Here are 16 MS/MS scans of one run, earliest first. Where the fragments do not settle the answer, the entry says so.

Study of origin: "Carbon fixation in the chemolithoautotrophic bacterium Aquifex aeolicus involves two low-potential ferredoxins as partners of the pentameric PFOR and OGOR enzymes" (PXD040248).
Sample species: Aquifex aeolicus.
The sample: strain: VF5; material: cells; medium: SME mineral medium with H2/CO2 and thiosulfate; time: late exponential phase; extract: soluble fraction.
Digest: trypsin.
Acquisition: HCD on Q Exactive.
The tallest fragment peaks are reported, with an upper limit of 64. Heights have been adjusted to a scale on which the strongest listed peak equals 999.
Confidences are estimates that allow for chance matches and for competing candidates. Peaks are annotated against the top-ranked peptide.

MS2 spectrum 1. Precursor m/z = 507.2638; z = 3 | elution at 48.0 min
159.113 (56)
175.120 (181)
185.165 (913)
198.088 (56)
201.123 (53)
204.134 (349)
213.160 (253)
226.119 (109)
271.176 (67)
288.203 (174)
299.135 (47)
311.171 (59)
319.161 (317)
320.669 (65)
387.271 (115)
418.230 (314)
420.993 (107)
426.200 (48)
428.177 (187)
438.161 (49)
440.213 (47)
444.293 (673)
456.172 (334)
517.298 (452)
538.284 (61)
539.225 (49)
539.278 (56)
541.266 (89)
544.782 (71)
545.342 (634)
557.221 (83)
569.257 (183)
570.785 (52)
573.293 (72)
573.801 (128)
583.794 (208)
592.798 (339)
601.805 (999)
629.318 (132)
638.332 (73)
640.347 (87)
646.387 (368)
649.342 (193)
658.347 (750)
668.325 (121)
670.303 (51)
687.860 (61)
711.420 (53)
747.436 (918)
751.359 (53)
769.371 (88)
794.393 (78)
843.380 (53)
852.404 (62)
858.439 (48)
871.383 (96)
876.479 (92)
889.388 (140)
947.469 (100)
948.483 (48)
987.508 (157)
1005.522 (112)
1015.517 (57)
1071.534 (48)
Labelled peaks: y2 +GK = 204.134; y3 +D = 319.161; y4 +V = 418.230; y5 +V = 517.298; y9 = 947.469; y10++ +K = 538.284; y11++ +A = 573.801; y13++ +VE = 687.860; b9 = 889.388; y12-H2O++ = 629.318; b3-H2O = 226.119; b5-H2O = 426.200; b7-NH3 = 670.303; b9-H2O = 871.383
Call: GSVEAKDDSIVVDGK as its M+1 isotope
Chance of being right: 0.90
Lower-ranked matches: none in contention
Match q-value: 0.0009
Order not fixed by the main ion series: G1-S2, V3-E4, D7-S9, G14-K15

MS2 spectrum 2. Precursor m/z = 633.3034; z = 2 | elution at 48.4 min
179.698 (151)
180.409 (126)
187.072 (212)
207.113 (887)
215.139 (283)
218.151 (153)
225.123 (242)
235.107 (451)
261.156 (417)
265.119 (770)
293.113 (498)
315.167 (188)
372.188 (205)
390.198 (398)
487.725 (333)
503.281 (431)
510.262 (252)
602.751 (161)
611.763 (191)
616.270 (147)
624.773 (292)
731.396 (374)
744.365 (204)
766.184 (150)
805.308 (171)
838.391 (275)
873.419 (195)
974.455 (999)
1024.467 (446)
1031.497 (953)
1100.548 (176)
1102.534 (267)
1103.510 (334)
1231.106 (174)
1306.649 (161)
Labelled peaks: y3 +E[Carbamidomethyl]GK = 390.198; y4 +I = 503.281; y6 +VE = 731.396; y9 +GNE = 1031.497; y10 +A = 1102.534; b2 +YA = 235.107; y3-H2O = 372.188; b6-H2O = 616.270; a2 = 207.113
Call: YAGNEVEIE[Carbamidomethyl]GK
Chance of being right: 0.45
Lower-ranked matches: YAGNEVEIEGK[Carbamidomethyl] 0.20
The doubt is over which residue is modified.

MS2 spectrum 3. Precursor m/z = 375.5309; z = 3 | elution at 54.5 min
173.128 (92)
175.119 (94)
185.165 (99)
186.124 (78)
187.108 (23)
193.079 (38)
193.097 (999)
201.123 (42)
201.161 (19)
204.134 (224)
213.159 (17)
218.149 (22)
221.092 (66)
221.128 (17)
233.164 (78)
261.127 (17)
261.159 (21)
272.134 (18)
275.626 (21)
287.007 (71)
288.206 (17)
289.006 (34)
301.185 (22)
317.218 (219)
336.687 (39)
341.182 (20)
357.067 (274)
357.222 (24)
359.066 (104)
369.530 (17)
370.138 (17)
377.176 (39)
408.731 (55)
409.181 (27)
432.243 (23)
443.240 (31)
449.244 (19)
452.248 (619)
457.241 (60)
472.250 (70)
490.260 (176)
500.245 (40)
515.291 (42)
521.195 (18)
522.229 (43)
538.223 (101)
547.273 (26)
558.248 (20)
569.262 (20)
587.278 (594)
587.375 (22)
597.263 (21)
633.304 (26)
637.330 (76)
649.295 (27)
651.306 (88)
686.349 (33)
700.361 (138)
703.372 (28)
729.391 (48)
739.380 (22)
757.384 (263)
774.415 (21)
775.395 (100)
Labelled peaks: y2 +GK = 204.134; y3 +L = 317.218; y4 +D = 432.243; y5 +D = 547.273; y6 +R = 703.372; y7++ +L = 408.731; y8++ +S = 452.248; b2 +GY = 221.092; y2-H2O = 186.124; y2-NH3 = 187.108; y6-NH3 = 686.349; y8-H2O++ = 443.240; a2 = 193.097; int SL-CO = 173.128; int SL = 201.123; int RD = 272.134; int SLR = 357.222; int SLRD = 472.250; int LRDD = 500.245
Call: GYSLRDDLGK as its M+1 isotope
Chance of being right: 0.99
Lower-ranked matches: none in contention
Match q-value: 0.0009
Order not fixed by the main ion series: G1-Y2, G9-K10

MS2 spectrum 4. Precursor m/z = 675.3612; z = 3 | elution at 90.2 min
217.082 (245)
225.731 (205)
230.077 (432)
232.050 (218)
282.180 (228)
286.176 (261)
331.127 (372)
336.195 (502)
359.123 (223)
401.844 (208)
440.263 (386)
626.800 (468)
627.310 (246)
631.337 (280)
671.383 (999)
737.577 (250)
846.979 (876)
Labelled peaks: y6 = 671.383; y6++ = 336.195; y15++ = 846.979; b2 +DN = 230.077; b3 +T = 331.127; b11++ = 627.310; int PAI = 282.180
Call: DNTPAIIHYEVVPGDRVK as its M+1 isotope
Chance of being right: 0.60
Lower-ranked matches: none in contention

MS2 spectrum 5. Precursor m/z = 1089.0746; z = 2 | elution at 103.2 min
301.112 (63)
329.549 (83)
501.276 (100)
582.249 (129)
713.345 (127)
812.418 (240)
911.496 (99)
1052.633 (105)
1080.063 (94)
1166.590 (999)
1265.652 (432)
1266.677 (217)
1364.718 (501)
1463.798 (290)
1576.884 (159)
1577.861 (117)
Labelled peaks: y4 = 501.276; y9 = 1166.590; y10 +V = 1265.652; y11 +V = 1364.718; y12 +V = 1463.798; y13 +L = 1576.884; b8 = 713.345; b9 +V = 812.418; b10 +V = 911.496; b7-H2O = 582.249; p-NH3++ = 1080.063; int GADG = 301.112
Call: EVGADGALVVVPYYNKPTQR as its M+1 isotope
Chance of being right: 0.90
Lower-ranked matches: none in contention
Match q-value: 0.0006
Order not fixed by the main ion series: E1-A7, P12-K16, P17-R20

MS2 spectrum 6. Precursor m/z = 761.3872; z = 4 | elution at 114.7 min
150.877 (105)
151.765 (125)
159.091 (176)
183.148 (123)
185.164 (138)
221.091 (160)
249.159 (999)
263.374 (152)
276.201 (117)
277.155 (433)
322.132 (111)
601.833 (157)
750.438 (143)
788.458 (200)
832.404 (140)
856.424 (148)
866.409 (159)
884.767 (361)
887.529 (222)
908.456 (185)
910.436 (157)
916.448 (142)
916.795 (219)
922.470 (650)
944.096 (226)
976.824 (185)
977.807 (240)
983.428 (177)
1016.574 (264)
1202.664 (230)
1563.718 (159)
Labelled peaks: y7 = 788.458; y8 +V = 887.529; y9 +E = 1016.574; y10 +W = 1202.664; y10++ = 601.833; y16++ = 916.448; y23+++ = 884.767; y24+++ +L = 922.470; y25+++ +Y = 976.824; b2 +IY = 277.155; b15++ = 856.424; a2 = 249.159; immonium W = 159.091
Call: IYLSTRPEYSIGSDEQWEVSQNALKK as its M+1 isotope
Chance of being right: 0.90
Lower-ranked matches: none in contention
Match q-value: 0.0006
Order not fixed by the main ion series: S4-S10, I11-E15, S20-K26

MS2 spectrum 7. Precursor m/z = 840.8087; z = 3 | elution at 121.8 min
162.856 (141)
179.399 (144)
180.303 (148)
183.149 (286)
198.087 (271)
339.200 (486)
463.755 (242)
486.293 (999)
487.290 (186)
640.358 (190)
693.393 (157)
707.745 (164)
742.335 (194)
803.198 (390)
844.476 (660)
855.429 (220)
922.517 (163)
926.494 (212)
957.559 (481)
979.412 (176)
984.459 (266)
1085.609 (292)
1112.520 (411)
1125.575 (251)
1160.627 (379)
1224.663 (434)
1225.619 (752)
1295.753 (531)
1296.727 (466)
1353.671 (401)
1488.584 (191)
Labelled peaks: y4 = 486.293; y8 = 844.476; y9 +I = 957.559; y10 +Q = 1085.609; y12 +PI = 1295.753; b12 = 1125.575; b13 +V = 1224.663; b10-H2O = 922.517; int PIQ = 339.200
Call: VKAPSIAESGANVPIQISATVPIEK as its M+1 isotope
Chance of being right: 0.90
Lower-ranked matches: none in contention
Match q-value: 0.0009
Order not fixed by the main ion series: V1-N12, P14-I15, S18-V21, P22-K25

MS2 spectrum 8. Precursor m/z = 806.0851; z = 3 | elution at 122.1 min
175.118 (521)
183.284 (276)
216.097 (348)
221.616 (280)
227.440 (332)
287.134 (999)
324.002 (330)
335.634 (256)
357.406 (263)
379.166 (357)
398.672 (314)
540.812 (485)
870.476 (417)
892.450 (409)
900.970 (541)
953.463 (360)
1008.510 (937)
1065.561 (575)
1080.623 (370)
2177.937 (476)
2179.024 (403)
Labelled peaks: y1 +R = 175.118; y7 = 870.476; y9 +PL = 1080.623; y9++ = 540.812; y15++ = 900.970; y17++ +SQ = 1008.510; b3 +TGQ = 287.134; y15-NH3++ = 892.450; int SQ = 216.097
Call: TGQLSQYLDNTNPLSELTHKR as its M+1 isotope
Chance of being right: 0.90
Lower-ranked matches: none in contention
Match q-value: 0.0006
Order not fixed by the main ion series: T1-Q3, S5-Q6, Y7-N12, P13-L14, S15-K20

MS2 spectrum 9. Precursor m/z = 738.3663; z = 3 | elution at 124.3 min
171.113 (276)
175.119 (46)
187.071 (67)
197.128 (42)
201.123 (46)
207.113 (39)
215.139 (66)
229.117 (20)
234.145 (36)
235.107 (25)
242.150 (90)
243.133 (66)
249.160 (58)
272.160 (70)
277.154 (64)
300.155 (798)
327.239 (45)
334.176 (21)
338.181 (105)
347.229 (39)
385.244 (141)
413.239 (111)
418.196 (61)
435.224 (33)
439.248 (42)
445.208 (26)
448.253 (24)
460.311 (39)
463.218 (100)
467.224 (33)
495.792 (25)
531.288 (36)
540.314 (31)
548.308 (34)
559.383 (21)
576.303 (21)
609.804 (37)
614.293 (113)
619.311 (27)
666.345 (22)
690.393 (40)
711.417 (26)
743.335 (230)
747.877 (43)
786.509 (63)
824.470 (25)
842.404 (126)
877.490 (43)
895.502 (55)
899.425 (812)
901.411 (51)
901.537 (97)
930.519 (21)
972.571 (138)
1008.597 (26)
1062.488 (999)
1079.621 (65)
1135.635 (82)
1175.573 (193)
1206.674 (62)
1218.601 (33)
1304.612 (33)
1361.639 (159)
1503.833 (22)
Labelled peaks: y1 +R = 175.119; y6 = 690.393; y12 = 1218.601; y12++ = 609.804; y13++ +L = 666.345; y14++ +Y = 747.877; b2 +EV = 229.117; a2 = 201.123
Call: EVFGEGVYLGGGGYHPYALAR as its M+1 isotope
Chance of being right: 0.70
Lower-ranked matches: none in contention

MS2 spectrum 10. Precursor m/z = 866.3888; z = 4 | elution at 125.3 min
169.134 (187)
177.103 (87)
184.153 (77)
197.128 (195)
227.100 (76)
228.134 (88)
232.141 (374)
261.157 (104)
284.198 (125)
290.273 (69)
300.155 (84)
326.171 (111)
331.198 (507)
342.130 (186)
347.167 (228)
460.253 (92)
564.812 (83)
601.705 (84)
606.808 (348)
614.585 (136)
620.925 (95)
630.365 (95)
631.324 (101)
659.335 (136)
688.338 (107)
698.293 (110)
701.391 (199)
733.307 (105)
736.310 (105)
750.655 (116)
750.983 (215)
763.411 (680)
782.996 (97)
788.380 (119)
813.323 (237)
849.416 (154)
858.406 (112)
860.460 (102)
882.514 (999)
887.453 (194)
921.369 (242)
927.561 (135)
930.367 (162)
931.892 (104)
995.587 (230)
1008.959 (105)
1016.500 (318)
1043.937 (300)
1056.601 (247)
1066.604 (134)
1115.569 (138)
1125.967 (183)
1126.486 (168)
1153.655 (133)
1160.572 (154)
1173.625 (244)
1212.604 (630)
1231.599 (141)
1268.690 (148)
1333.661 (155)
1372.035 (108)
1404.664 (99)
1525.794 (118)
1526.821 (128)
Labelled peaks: y3 +PSK = 331.198; y6 +DNV = 659.335; y7 +E = 788.380; y8 +V = 887.453; y9 +E = 1016.500; y10 +V = 1115.569; y11 +P = 1212.604; y11++ = 606.808; y12++ +Y = 688.338; b5 = 631.324; b12++ = 733.307; b13++ +C[Carbamidomethyl] = 813.323; b15++ +FS = 930.367; b17++ +LN = 1043.937; b18+++ +Y = 750.655; b19+++ +P = 782.996; b15-H2O++ = 921.369; int PVE = 326.171; int PED = 342.130; b18+++ isotope = 750.983
Call: KC[Carbamidomethyl]VDKPEDFC[Carbamidomethyl]DAC[Carbamidomethyl]FSLNYPVEVEDNVPSK as its M+1 isotope
Chance of being right: 0.90
Lower-ranked matches: none in contention
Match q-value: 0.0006
Order not fixed by the main ion series: K1-K5, P6-A12, F14-S15, L16-N17, D24-V26, P27-K29

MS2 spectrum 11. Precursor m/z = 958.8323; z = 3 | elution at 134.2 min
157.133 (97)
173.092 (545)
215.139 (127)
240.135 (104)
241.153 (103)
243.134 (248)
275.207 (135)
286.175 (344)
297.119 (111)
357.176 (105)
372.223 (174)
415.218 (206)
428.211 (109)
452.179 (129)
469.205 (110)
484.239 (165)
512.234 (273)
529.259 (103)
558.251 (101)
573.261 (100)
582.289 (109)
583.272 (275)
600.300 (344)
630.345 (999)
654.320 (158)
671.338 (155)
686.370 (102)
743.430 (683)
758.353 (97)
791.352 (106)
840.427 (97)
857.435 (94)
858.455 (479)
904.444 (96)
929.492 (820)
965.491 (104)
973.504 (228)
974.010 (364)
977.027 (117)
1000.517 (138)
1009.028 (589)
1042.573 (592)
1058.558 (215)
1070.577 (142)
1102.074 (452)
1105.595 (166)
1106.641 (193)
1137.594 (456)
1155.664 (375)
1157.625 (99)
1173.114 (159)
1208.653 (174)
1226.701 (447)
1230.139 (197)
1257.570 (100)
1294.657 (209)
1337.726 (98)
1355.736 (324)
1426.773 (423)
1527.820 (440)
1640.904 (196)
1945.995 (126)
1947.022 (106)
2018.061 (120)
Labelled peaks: y2 +KK = 275.207; y5 +PEE = 630.345; y6 +L = 743.430; y7 +D = 858.455; y8 +A = 929.492; y9 +I = 1042.573; y10 +L = 1155.664; y11 +A = 1226.701; y12 +E = 1355.736; y13 +A = 1426.773; y14 +T = 1527.820; y15 +L = 1640.904; y18 +GTM[Oxidation] = 1945.995; y18++ = 973.504; y19++ +A = 1009.028; y20++ +V = 1058.558; y21++ +S = 1102.074; y22++ +A = 1137.594; y23++ +A = 1173.114; y24++ +N = 1230.139; y25++ +E = 1294.657; b2 +TA = 173.092; b3 +I = 286.175; b4 +E = 415.218; b5 +N = 529.259; b6 +A = 600.300; b7 +A = 671.338; b9 +SV = 857.435; y12-H2O = 1337.726; y19-CH4SO++ = 977.027; y19-NH3++ = 1000.517; y22-CH4SO++ = 1105.595; b5-NH3 = 512.234; b6-H2O = 582.289; b6-NH3 = 583.272; int LT = 215.139; int IE = 243.134; int IEN = 357.176; int AIEN = 428.211; int PEEK = 484.239; y18++ isotope = 974.010
Call: TAIENAASVAGTM[Oxidation]LTAEALIADLPEEKK as its M+1 isotope
Chance of being right: 0.99
Lower-ranked matches: none in contention
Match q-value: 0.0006
Order not fixed by the main ion series: T1-A2, G11-M13, P24-E26

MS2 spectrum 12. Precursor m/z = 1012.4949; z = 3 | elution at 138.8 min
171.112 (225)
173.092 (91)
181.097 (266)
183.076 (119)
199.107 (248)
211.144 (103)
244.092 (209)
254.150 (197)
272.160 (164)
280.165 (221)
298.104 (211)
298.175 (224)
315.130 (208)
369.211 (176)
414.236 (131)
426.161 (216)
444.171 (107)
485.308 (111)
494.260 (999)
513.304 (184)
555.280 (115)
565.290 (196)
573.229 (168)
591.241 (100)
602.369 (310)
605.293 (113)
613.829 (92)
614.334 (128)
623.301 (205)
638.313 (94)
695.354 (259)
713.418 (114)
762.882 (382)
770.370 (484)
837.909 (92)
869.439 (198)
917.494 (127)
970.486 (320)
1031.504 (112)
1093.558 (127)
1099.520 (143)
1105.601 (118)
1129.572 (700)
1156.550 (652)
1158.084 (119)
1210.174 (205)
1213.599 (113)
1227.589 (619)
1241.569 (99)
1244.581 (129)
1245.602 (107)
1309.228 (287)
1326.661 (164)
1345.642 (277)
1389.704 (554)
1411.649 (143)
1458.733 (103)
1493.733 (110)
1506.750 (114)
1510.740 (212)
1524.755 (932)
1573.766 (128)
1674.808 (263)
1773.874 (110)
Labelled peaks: y3++ +SYK = 199.107; y4 +P = 494.260; y5 +E = 623.301; y6 +F = 770.370; y7 +V = 869.439; y8 +T = 970.486; y9 +E = 1099.520; y10 +G = 1156.550; y11 +A = 1227.589; y12 +V = 1326.661; y14 +PT = 1524.755; y14++ = 762.882; b6 = 513.304; b12 = 1241.569; b15 +IGV = 1510.740; y5-H2O = 605.293; y14-H2O = 1506.750; a6 = 485.308; int GI = 171.112; int GVP = 254.150; int TVA = 272.160; int VPT-H2O = 280.165; int VPT = 298.175; int PTVA = 369.211; int PTVAGE = 555.280
Call: GVVSGISFYGNC[Carbamidomethyl]IGVPTVAGETVFEPSYK as its M+1 isotope
Chance of being right: 0.75
Lower-ranked matches: GVVSGISFYGN[Deamidated]C[Carbamidomethyl]IGVPTVAGETVFEPSYK 0.10
Either deamidation, or the instrument picked a heavier isotope.

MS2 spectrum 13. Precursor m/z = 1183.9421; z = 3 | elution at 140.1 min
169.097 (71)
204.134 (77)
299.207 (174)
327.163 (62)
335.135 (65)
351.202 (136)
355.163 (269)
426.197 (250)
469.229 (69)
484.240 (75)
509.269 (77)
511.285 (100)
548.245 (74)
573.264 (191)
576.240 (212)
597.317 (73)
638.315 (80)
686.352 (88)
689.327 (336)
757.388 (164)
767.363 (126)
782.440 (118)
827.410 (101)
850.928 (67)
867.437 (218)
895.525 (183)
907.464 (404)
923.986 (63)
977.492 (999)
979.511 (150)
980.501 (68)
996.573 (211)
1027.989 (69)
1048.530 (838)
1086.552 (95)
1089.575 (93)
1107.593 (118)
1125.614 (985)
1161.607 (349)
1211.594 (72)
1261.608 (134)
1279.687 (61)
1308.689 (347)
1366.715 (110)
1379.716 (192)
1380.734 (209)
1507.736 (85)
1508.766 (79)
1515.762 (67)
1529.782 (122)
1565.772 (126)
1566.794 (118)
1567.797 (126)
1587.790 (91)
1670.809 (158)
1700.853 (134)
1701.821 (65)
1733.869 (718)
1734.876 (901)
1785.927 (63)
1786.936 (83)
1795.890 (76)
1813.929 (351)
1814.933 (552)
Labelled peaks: y2 +GK = 204.134; y3 +F = 351.202; y5 +SA = 509.269; y6 +E = 638.315; y7 +E = 767.363; y9 +PI = 977.492; y10 +A = 1048.530; y11 +I = 1161.607; y12 +F = 1308.689; y13 +A = 1379.716; y14 +E = 1508.766; y15 +G = 1565.772; y17 +PA = 1733.869; y17++ = 867.437; y18++ +L = 923.986; y24++ = 1211.594; b3 +KGI = 299.207; b5 +PD = 511.285; b8 +TGL = 782.440; b9 +L = 895.525; b10 +T = 996.573; b11 +E = 1125.614; b13 +PG = 1279.687; b14 +S = 1366.715; b15 +Y = 1529.782; b17 +GN = 1700.853; b17++ = 850.928; b18 +L = 1813.929; b18++ = 907.464; b2-NH3 = 169.097; b11-H2O = 1107.593; a18 = 1785.927; int YGN = 335.135; int PAGE = 355.163; int PAGEA = 426.197; int PIEE = 469.229; int PDTGL = 484.240; int PAGEAF = 573.264; int PGSYGN = 576.240; y17 isotope = 1734.876; a18 isotope = 1786.936; b18 isotope = 1814.933
Call: KGIPDTGLLTEPGSYGNLPAGEAFIAPIEESAFGK as its M+3 isotope
Chance of being right: 0.99
Lower-ranked matches: none in contention
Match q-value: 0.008
Order not fixed by the main ion series: K1-I3, P4-D5, T6-L8, P12-G13, G16-N17, P19-A20, P27-I28, S31-A32, G34-K35

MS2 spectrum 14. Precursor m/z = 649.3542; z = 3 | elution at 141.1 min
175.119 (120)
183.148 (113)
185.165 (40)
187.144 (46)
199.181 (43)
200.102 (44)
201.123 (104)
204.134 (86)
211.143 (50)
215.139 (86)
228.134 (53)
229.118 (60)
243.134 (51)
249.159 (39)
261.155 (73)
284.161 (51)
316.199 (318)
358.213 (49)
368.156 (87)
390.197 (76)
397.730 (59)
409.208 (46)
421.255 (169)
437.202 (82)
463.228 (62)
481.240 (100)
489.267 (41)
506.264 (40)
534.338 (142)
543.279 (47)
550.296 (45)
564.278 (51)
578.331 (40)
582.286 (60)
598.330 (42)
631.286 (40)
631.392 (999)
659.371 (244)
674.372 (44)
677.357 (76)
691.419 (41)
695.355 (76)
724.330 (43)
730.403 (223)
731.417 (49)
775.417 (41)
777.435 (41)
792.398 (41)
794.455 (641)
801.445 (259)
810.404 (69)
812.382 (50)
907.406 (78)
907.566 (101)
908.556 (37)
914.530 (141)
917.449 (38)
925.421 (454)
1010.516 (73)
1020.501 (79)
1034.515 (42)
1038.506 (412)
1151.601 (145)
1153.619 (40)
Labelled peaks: y1 +R = 175.119; y3 +FV = 421.255; y4 +I = 534.338; y5 +P = 631.392; y5++ = 316.199; y6 +Y = 794.455; y6++ = 397.730; b3 +ETH = 368.156; b4 +L = 481.240; b5 +T = 582.286; b7 +LD = 810.404; b8 +D = 925.421; b9 +L = 1038.506; b10 +I = 1151.601; y6-NH3 = 777.435; b4-H2O = 463.228; b5-H2O = 564.278; b6-H2O = 677.357; b8-H2O = 907.406; b9-H2O = 1020.501; a9 = 1010.516; int PI-CO = 183.148; int LT-CO = 187.144; int LD-CO = 201.123; int PI = 211.143; int LT = 215.139; int LD = 229.118; int PIF = 358.213
Call: ETHLTLDDLIYPIFVR as its M+1 isotope
Chance of being right: 0.99
Lower-ranked matches: none in contention
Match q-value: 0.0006
Order not fixed by the main ion series: E1-H3, L6-D7, F14-V15

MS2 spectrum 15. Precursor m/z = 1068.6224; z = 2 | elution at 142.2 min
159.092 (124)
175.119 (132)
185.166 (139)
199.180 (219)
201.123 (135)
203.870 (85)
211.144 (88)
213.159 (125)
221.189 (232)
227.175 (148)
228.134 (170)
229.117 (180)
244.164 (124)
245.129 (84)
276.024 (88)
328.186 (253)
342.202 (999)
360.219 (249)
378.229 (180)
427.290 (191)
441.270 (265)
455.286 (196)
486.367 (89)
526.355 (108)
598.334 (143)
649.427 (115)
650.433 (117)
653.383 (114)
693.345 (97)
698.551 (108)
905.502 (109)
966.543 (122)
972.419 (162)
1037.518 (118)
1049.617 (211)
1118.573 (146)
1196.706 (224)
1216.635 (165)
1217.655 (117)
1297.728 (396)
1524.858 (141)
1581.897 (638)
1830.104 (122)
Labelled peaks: y4 = 486.367; y5 +Y = 649.427; y9 = 1049.617; y10 +F = 1196.706; y11 +T = 1297.728; y13 +NL = 1524.858; y14 +G = 1581.897; b2 +LL = 227.175; b3 +D = 342.202; b4 +L = 455.286; a2 = 199.180; a4 = 427.290; int LV-CO = 185.166; int LD-CO = 201.123; int LV = 213.159; int NL = 228.134; int LD = 229.117; int DLV = 328.186; int LDLV = 441.270; y5 isotope = 650.433
Call: LLDLVGNLTFSEAIYLLLK as its M+1 isotope
Chance of being right: 0.99
Lower-ranked matches: none in contention
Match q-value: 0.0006
Order not fixed by the main ion series: N7-L8, S11-I14, L16-K19

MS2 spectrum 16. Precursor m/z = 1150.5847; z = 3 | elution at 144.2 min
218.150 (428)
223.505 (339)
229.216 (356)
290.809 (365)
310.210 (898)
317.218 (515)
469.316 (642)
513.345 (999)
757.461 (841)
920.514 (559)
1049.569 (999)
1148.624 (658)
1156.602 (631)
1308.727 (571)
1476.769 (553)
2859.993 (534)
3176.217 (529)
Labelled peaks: y3 +LGK = 317.218; y5 +PV = 513.345; y7 +PF = 757.461; y8 +Y = 920.514; y9 +E = 1049.569; y10 +V = 1148.624; y21-H2O++ = 1156.602; int PVL = 310.210
Call: SSQEVGGKPSYPEGLVEEVTN[Deamidated]LVEYPFPVLGK
Chance of being right: 0.35
Lower-ranked matches: SSQ[Deamidated]EVGGKPSYPEGLVEEVTNLVEYPFPVLGK 0.10; SSQEVGGKPSYPEGLVEEVTNLVEYPFPVLGK as its M+1 isotope 0.10
Either deamidation, or the instrument picked a heavier isotope.